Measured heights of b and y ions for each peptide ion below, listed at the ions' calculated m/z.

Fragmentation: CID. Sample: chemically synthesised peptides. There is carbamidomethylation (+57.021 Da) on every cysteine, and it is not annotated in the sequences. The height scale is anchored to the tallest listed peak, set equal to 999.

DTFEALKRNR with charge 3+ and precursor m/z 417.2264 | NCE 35
145.085 3 y2++
175.119 7 y1
217.082 108 b2
223.135 2 y3++
287.183 9 y4++
289.162 6 y2
343.725 19 y5++
364.150 3 b3
379.243 259 y6++
443.764 205 y7++
445.263 3 y3
481.259 3 b8++
493.193 8 b4
517.299 999 y8++
538.280 8 b9++
564.230 6 b5
567.823 27 y9++

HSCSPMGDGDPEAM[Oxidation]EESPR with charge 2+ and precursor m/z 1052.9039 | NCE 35
359.204 90 y3
385.129 33 b3
472.161 106 b4
488.246 142 y4
522.679 6 b10++
569.214 19 b5
571.206 8 b11++
617.256 107 y11++
617.289 107 y5
700.254 114 b6
703.280 20 y13++
757.276 35 b7
764.324 69 y6
768.801 37 y14++
809.284 9 b15++
817.327 111 y15++
835.361 174 y7
860.843 56 y16++
872.303 655 b8
917.322 9 b17++
929.324 48 b9
940.858 76 y17++
964.404 50 y8
965.848 12 b18++
984.374 141 y18++
1044.351 999 b10
1061.457 721 y9
1176.484 31 y10
1233.505 513 y11
1270.446 99 b12
1341.483 88 b13
1348.532 45 y12
1405.554 87 y13
1488.519 35 b14
1536.594 32 y14
1617.561 33 b15
1633.647 124 y15
1720.679 98 y16
1746.604 40 b16
1833.636 24 b17
1880.710 51 y17
1967.742 14 y18

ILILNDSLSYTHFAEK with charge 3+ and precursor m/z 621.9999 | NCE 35
227.175 525 b2
247.634 2 y4++
276.155 7 y2
316.164 5 y5++
340.259 204 b3
347.193 11 y3
448.219 84 y7++
453.344 62 b4
491.735 72 y8++
494.261 20 y4
548.277 25 y9++
567.386 17 b5
631.320 28 y5
649.307 94 y11++
682.413 22 b6
685.869 6 b12++
706.328 999 y12++
732.367 50 y6
759.404 14 b13++
769.445 11 b7
794.922 21 b14++
859.443 10 b15++
882.529 14 b8
895.431 38 y7
969.562 22 b9
982.463 52 y8
1095.547 6 y9
1132.625 2 b10
1182.579 20 y10
1233.672 2 b11
1411.649 1 y12
1524.733 1 y13

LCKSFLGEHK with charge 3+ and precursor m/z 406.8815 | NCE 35
147.113 39 y1
207.111 31 y3++
235.622 59 y4++
245.128 5 b4++
274.122 136 b2
284.172 104 y2
292.164 117 y5++
318.662 66 b5++
365.698 18 y6++
375.204 176 b6++
403.715 1 b7++
409.214 2 y7++
413.214 12 y3
468.236 50 b8++
470.236 642 y4
473.261 238 y8++
489.249 42 b4
536.766 226 b9++
553.277 999 y9++
583.320 103 y5
636.317 128 b5
730.388 10 y6
749.401 22 b6
806.423 4 b7
817.420 43 y7
935.466 15 b8
945.515 1 y8

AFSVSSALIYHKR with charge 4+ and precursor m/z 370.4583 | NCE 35
147.429 30 y3+++
152.111 2 y2++
175.119 51 y1
219.113 236 b2
239.478 14 y5+++
277.173 84 y6+++
300.852 187 y7+++
302.172 89 y4++
303.214 13 y2
306.145 48 b3
329.863 340 y8+++
358.714 454 y5++
358.873 454 y9+++
391.896 20 y10+++
405.213 110 b4
415.256 999 y6++
420.907 848 y11+++
435.571 7 b12+++
440.273 9 y3
450.774 484 y7++
469.930 90 y12+++
492.245 35 b5
494.290 486 y8++
537.806 532 y9++
579.277 40 b6
587.341 16 y10++
588.806 2 b11++
603.336 11 y4
650.314 23 b7
652.854 1 b12++
829.504 3 y6
900.541 1 y7

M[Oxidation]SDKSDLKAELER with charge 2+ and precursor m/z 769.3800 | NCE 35
235.075 39 b2
304.162 35 y2
350.102 86 b3
373.214 11 y6++
397.173 7 b7++
417.246 240 y3
429.756 7 y7++
461.221 9 b8++
478.197 70 b4
487.269 18 y8++
530.785 101 y9++
546.288 167 y4
561.261 10 b10++
565.229 65 b5
594.833 999 y10++
617.325 639 y5
652.346 200 y11++
680.256 375 b6
682.324 33 b12++
695.862 149 y12++
745.420 430 y6
793.340 108 b7
858.504 871 y7
921.435 128 b8
973.531 405 y8
992.472 47 b9
1060.563 944 y9
1121.514 118 b10
1188.658 196 y10
1234.598 41 b11
1303.685 49 y11
1363.641 141 b12
1390.717 28 y12

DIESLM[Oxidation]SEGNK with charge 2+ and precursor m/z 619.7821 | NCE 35
229.118 245 b2
261.156 50 y2
318.177 233 y3
341.147 7 y6++
358.161 253 b3
441.205 23 y8++
445.193 85 b4
447.220 78 y4
505.727 682 y9++
534.252 658 y5
558.277 190 b5
562.269 52 y10++
681.287 531 y6
705.312 506 b6
792.344 94 b7
794.371 204 y7
881.403 999 y8
921.387 242 b8
978.408 86 b9
1010.446 757 y9
1092.451 124 b10

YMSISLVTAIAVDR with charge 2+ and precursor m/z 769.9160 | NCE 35
290.146 93 y2
295.111 91 b2
373.214 19 y7++
382.143 65 b3
389.214 207 y3
460.251 631 y4
479.290 10 y9++
495.227 61 b4
573.336 605 y5
579.348 27 y11++
582.259 50 b5
622.864 31 y12++
644.373 539 y6
688.384 25 y13++
695.343 166 b6
745.420 996 y7
794.412 101 b7
844.489 919 y8
895.459 90 b8
957.573 349 y9
966.496 163 b9
1044.605 999 y10
1079.581 187 b10
1150.618 145 b11
1157.689 113 y11
1244.721 517 y12
1249.686 98 b12
1364.713 26 b13
1375.761 9 y13

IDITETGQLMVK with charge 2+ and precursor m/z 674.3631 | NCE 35
229.118 82 b2
246.181 143 y2
338.197 8 y6++
342.202 163 b3
377.222 276 y3
388.720 5 y7++
443.250 196 b4
453.242 21 y8++
490.306 325 y4
503.766 146 y9++
560.308 560 y10++
572.293 277 b5
618.364 182 y5
730.362 57 b7
776.433 999 y7
858.420 180 b8
905.476 680 y8
971.504 227 b9
1006.524 936 y9
1102.545 294 b10
1119.608 236 y10
1201.613 370 b11
1234.635 67 y11

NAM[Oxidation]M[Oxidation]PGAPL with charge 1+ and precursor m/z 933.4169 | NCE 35
300.192 2 y3
333.123 21 b3
357.213 2 y4
454.266 250 y5
480.158 103 b4
577.211 62 b5
601.301 66 y6
634.232 21 b6
705.269 999 b7
748.337 66 y7
802.322 32 b8
819.374 19 y8

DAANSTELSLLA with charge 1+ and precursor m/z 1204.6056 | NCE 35
372.151 1 b4
403.255 1 y4
459.183 2 b5
516.339 1 y5
560.231 2 b6
645.382 7 y6
689.274 22 b7
746.429 4 y7
802.358 80 b8
833.461 4 y8
889.390 65 b9
947.504 7 y9
1002.474 294 b10
1018.542 7 y10
1089.579 2 y11
1115.558 999 b11

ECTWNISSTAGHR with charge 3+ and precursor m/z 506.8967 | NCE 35
175.119 21 y1
185.103 3 y3++
271.146 9 y5++
290.081 19 b2
312.178 11 y2
314.662 85 y6++
358.178 177 y7++
369.199 39 y3
391.128 14 b3
414.720 153 y8++
440.236 32 y4
471.741 463 y9++
541.284 85 y5
564.781 672 y10++
577.208 2 b4
615.305 999 y11++
628.316 153 y6
695.320 59 y12++
715.348 43 y7
804.334 4 b6
828.432 3 y8
891.367 7 b7
942.475 4 y9
978.399 1 b8

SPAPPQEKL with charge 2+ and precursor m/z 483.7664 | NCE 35
185.092 199 b2
256.129 412 b3
259.153 2 y4++
260.197 46 y2
307.679 29 y5++
353.182 27 b4
356.205 185 y6++
389.239 28 y3
391.724 491 y7++
418.219 26 b8++
440.250 190 y8++
450.235 6 b5
517.298 8 y4
578.293 46 b6
614.351 204 y5
707.336 111 b7
711.404 999 y6
782.441 212 y7
835.431 44 b8
879.493 3 y8